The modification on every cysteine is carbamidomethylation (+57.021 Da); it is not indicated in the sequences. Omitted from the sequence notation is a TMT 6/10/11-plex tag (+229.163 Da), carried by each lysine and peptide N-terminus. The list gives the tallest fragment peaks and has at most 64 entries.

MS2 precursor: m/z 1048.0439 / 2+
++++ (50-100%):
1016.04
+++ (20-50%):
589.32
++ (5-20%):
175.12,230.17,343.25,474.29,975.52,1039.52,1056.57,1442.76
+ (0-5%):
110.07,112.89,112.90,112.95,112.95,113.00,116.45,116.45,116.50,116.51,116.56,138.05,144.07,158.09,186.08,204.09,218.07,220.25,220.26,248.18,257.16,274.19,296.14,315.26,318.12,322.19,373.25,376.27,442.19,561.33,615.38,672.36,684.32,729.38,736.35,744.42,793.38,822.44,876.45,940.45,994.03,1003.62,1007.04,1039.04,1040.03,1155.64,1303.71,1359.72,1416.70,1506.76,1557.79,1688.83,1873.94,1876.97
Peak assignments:
- y1 +R, 175.12
- y2 +V, 274.19
- y3 +V, 373.25
- y5 +IE, 615.38
- y6 +E, 744.42
- y9 +PNT, 1056.57
- y10 +V, 1155.64
- y12 +GF, 1359.72
- y13 +M(+15.99), 1506.76
- b1 +L, 343.25
- b2 +M, 474.29
- b3 +D, 589.32
- b4 +M(+15.99), 736.35
- b5 +G, 793.38
- b6 +F, 940.45
- b7 +V, 1039.52
- y1-NH3, 158.09
- y2-NH3, 257.16
- y13-CH4SO, 1442.76
- y14-CH4SO, 1557.79
- y15-CH4SO, 1688.83
- b4-CH4SO, 672.36
- b5-CH4SO, 729.38
- b6-CH4SO, 876.45
- b7-CH4SO, 975.52
- b11-CH4SO, 1416.70
- a1, 315.26
- a3, 561.33
- prec-CH4SO^2, 1016.04
- prec-H2O^2, 1039.04
- PNTE internal, 442.19
- PNTEIE internal, 684.32
- intact tag, 230.17
Candidates, best first:
  LMDM(+15.99)GFVPNTEIEVVR (0.99)
Calculated mass: 2094.0692 Da
Error: +1.9 ppm
Intensity explained: 83%
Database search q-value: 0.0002
Neutral mass: 2094.073 Da
Order not shown by the fragments: P8-T10, I12-E13

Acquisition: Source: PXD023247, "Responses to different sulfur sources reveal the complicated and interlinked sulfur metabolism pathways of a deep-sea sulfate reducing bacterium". The sample was prepared from Oceanidesulfovibrio marinus. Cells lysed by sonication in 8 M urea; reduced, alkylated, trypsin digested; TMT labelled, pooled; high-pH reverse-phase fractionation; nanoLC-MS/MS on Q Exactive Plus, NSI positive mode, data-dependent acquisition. The sample: run type: fraction series; strain: CS1; material: cells. Digest: trypsin. The measurements used Q Exactive Plus as the mass spectrometer and HCD for fragmentation.